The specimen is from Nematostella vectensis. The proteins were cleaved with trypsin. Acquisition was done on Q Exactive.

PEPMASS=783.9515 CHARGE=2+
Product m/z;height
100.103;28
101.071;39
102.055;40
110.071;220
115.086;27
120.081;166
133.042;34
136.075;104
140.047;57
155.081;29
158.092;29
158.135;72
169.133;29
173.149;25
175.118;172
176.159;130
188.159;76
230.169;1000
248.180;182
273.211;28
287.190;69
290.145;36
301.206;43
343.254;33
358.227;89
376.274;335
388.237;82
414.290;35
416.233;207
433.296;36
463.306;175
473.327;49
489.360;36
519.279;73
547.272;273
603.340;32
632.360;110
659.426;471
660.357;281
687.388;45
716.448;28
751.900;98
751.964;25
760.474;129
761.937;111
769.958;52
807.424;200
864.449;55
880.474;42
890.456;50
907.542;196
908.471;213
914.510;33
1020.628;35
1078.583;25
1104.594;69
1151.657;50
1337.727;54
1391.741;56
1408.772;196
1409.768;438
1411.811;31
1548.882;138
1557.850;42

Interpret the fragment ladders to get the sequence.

Since the precursor at m/z 783.9515 has charge 2+, its neutral mass is 1565.888 Da.

y ions: C-terminus first, starting mass water plus a proton (19.018):
y1 376.274: +357.256 = K(+229.16)
y2 463.306: +87.032 = S
y4 659.426: +196.120 = possibly P + V
y5 760.474: +101.048 = T
y6 907.542: +147.068 = F
y7 1020.628: +113.086 = L/I
y8 1151.657: +131.029 = M
Interval from the last y ion to the full peptide (MH+): 415.24 = possibly W, or A + D, or E + G, after taking off the terminal +229.16

b series, read from the N-terminus, beginning at a proton (1.007):
b1 287.190: +286.183 = G with the terminal +229.16
b2 416.233: +129.043 = E
b3 547.272: +131.039 = M
b4 660.357: +113.085 = L/I
b5 807.424: +147.067 = F
b6 908.471: +101.047 = T
b8 1104.594: +196.123 = possibly P + V
Delta (MH+ - H2O - last b): 444.29 = possibly K(+229.16) + S

So far the sequence reads (tmt)-GEMLFT<gap 196.123>SK(tmt), with masses in place of the unread parts. Read L as L or I.

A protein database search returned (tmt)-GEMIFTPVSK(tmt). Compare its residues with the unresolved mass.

196.123: PV, 196.121 by calculation
Its calculated mass is 1565.889 Da, and the precursor gives 1565.888.

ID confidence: 99%
Peak identities:
y1	376.274
y2	463.306
y4	659.426
y5	760.474
y6	907.542
y7	1020.628
y8	1151.657
b1	287.190
b2	416.233
b3	547.272
b4	660.357
b5	807.424
b6	908.471
b8	1104.594
b6-H2O	890.456
a2	388.237
a3	519.279
a4	632.360
a6	880.474
imm(E)	102.055
imm(F)	120.081
cleaved tag	230.169